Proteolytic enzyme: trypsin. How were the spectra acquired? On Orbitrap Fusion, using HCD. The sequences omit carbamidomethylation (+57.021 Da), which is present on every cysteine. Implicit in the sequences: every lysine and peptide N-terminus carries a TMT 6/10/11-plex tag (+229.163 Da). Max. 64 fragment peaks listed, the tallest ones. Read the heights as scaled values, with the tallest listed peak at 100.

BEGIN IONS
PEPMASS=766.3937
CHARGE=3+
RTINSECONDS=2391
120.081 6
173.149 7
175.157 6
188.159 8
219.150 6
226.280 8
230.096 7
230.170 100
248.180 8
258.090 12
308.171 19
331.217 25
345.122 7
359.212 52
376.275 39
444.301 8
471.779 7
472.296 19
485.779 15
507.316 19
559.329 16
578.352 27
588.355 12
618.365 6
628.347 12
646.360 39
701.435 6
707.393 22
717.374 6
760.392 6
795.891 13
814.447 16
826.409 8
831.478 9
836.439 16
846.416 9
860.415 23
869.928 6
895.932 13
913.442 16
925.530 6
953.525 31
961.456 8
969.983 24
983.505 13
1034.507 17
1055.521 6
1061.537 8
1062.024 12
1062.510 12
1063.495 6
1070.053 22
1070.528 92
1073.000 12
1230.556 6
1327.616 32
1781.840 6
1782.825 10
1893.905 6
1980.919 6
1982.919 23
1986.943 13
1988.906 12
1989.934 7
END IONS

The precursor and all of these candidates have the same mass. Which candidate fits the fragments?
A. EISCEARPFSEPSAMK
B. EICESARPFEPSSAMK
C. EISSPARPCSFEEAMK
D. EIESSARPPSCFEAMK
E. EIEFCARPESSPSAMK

The answer is C. The number of matched b and y ions is 12 for A, 10 for B, 23 for C, 12 for D and 10 for E.

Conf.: very strong
Fragment ions: 120.081 [immonium F] | 230.096 [int PC-CO] | 230.170 [intact tag] | 258.090 [int PC] | 331.217 [a1] | 345.122 [int PCS] | 359.212 [b1] | 376.275 [y1] | 444.301 [a2] | 472.296 [b2] | 485.779 [b7²⁺] | 507.316 [y2] | 559.329 [b3] | 578.352 [y3] | 618.365 [a4] | 628.347 [b4-H2O] | 646.360 [b4] | 707.393 [y4] | 760.392 [p-H2O³⁺] | 795.891 [b12²⁺] | 814.447 [b6] | 826.409 [y12²⁺] | 836.439 [y5] | 860.415 [b13²⁺] | 869.928 [y13²⁺] | 895.932 [b14²⁺] | 913.442 [y14²⁺] | 953.525 [b7-NH3] | 961.456 [b15²⁺] | 969.983 [y15²⁺] | 983.505 [y6] | 1070.528 [y7] | 1230.556 [y8] | 1327.616 [y9]